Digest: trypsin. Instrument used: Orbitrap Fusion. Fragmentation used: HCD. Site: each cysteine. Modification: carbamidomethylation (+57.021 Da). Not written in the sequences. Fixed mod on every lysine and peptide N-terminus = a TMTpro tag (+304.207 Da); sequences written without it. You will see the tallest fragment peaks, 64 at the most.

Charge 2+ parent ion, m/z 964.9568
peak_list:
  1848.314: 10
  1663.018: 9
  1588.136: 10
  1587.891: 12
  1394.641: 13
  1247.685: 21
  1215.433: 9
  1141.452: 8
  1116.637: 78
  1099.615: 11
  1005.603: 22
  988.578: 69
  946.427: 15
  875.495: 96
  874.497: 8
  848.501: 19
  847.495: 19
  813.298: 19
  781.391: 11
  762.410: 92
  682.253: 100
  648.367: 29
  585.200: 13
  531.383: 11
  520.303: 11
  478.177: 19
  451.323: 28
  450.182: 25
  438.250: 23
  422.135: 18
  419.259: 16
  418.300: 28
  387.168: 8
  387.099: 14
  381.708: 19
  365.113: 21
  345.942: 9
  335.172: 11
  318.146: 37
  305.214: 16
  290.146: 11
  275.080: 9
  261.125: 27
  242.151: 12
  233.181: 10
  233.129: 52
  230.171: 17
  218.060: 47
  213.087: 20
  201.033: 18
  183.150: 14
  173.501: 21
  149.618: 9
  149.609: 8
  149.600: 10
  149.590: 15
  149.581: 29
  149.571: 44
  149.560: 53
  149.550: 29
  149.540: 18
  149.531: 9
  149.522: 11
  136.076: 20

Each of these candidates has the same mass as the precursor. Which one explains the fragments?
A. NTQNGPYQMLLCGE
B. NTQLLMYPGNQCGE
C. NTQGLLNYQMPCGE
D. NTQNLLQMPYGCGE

Choice D, NTQNLLQMPYGCGE.

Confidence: almost certain, 99%
Ion assignments: 365.113 y3, 422.135 y4, 585.200 y5, 682.253 y6, 813.298 y7, 419.259 b1, 520.303 b2, 648.367 b3, 762.410 b4, 875.495 b5, 988.578 b6, 1116.637 b7, 1247.685 b8, 1099.615 b7-NH3, 847.495 a5, 218.060 int(GC), 233.129 int(PY-CO), 242.151 int(LQ), 261.125 int(PY), 275.080 int(GCG), 318.146 int(PYG), 478.177 int(PYGC), 136.076 imm Y, 305.214 intact tag, 848.501 a5 isotope